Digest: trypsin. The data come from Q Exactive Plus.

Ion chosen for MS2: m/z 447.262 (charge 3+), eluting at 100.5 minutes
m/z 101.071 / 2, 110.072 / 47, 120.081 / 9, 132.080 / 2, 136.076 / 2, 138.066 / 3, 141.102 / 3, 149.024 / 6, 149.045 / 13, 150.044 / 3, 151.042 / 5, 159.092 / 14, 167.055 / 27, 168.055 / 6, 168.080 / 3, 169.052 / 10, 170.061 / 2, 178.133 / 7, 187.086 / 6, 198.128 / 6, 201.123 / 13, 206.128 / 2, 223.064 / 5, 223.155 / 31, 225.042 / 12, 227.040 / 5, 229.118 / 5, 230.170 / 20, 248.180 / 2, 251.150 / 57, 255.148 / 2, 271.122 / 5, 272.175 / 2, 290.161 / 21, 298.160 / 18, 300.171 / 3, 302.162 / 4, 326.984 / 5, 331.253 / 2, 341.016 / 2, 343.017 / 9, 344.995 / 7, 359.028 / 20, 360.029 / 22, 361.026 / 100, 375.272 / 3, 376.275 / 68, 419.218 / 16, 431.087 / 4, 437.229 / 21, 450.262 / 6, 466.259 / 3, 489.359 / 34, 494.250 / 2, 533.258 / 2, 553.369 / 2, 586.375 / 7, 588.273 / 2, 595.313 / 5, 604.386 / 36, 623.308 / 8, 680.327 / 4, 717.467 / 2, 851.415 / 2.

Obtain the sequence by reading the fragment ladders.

In neutral form, the 3+ precursor at m/z 447.262 has a mass of 1338.764 Da.

Beginning at water plus a proton (19.018), read the y ions from the C-terminus:
y1 376.275: +357.257 = K(+229.16)
y2 489.359: +113.084 = L/I
y3 604.386: +115.027 = D
y4 717.467: +113.081 = L/I
What remains between the final y ion and the whole peptide (MH+)? 622.30 = an unassigned stretch

b series from the N-terminal end, starting value H+ (1.007):
b2 251.150: +250.143 = maybe H + L/I; order not shown
b3 437.229: +186.079 = W
b4 623.308: +186.079 = W
b6 851.415: +228.107 = maybe D + L/I, or E + V, or M + P; order not shown
Taking water and the last b ion from MH+ leaves 470.35 = maybe K(+229.16) + L/I; order not shown

Partial sequence: [250.143]WWLDLK[+229.1629]. Any L could be I.

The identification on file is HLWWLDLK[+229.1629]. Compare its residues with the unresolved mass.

HL accounts for the 250.143 gap (calc. 250.143).
Calculated mass 1338.765 Da; observed 1338.764 Da.

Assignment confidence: 0.99
Annotated peaks:
376.275	y1
489.359	y2
604.386	y3
717.467	y4
251.150	b2
437.229	b3
623.308	b4
851.415	b6
586.375	y3-H2O
419.218	b3-H2O
223.155	a2
595.313	a4
201.123	internal LD-CO
229.118	internal LD
272.175	internal LW-CO
300.171	internal LW
110.072	H immonium
159.092	W immonium
230.170	whole tag